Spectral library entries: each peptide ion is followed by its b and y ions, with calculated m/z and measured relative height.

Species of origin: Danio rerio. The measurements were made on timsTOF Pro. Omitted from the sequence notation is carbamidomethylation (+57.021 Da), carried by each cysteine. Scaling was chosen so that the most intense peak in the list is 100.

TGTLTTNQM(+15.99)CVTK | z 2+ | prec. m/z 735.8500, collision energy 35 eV
[
<mz>248.160</mz><i>30</i> y2
<mz>260.124</mz><i>100</i> b3
<mz>347.229</mz><i>61</i> y3
<mz>373.208</mz><i>46</i> b4
<mz>474.256</mz><i>31</i> b5
<mz>507.260</mz><i>23</i> y4
<mz>575.304</mz><i>23</i> b6
<mz>654.295</mz><i>22</i> y5
<mz>689.346</mz><i>13</i> b7
<mz>782.354</mz><i>21</i> y6
<mz>817.405</mz><i>12</i> b8
<mz>896.396</mz><i>31</i> y7
<mz>964.440</mz><i>11</i> b9
<mz>997.444</mz><i>22</i> y8
<mz>1098.492</mz><i>19</i> y9
<mz>1124.471</mz><i>37</i> b10
<mz>1211.576</mz><i>19</i> y10
<mz>1223.539</mz><i>6</i> b11
]

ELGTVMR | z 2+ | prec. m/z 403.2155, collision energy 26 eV
[
<mz>300.155</mz><i>4</i> b3
<mz>306.159</mz><i>8</i> y2
<mz>405.228</mz><i>19</i> y3
<mz>500.271</mz><i>3</i> b5
<mz>506.276</mz><i>18</i> y4
<mz>563.297</mz><i>100</i> y5
<mz>676.381</mz><i>7</i> y6
]

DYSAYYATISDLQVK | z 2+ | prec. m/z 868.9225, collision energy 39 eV
[
<mz>279.098</mz><i>56</i> b2
<mz>366.130</mz><i>76</i> b3
<mz>374.240</mz><i>14</i> y3
<mz>437.167</mz><i>55</i> b4
<mz>487.324</mz><i>12</i> y4
<mz>600.230</mz><i>100</i> b5
<mz>602.351</mz><i>55</i> y5
<mz>689.383</mz><i>65</i> y6
<mz>763.293</mz><i>68</i> b6
<mz>802.467</mz><i>32</i> y7
<mz>834.330</mz><i>33</i> b7
<mz>903.515</mz><i>60</i> y8
<mz>935.378</mz><i>16</i> b8
<mz>974.552</mz><i>67</i> y9
<mz>1048.462</mz><i>12</i> b9
<mz>1137.615</mz><i>42</i> y10
<mz>1300.678</mz><i>56</i> y11
<mz>1458.747</mz><i>10</i> y13
]

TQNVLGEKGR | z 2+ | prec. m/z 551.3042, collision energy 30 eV
[
<mz>344.156</mz><i>56</i> b3
<mz>360.235</mz><i>49</i> y3
<mz>443.225</mz><i>38</i> b4
<mz>489.278</mz><i>44</i> y4
<mz>546.299</mz><i>85</i> y5
<mz>556.309</mz><i>33</i> b5
<mz>659.383</mz><i>100</i> y6
<mz>742.373</mz><i>9</i> b7
<mz>758.452</mz><i>58</i> y7
<mz>872.495</mz><i>23</i> y8
]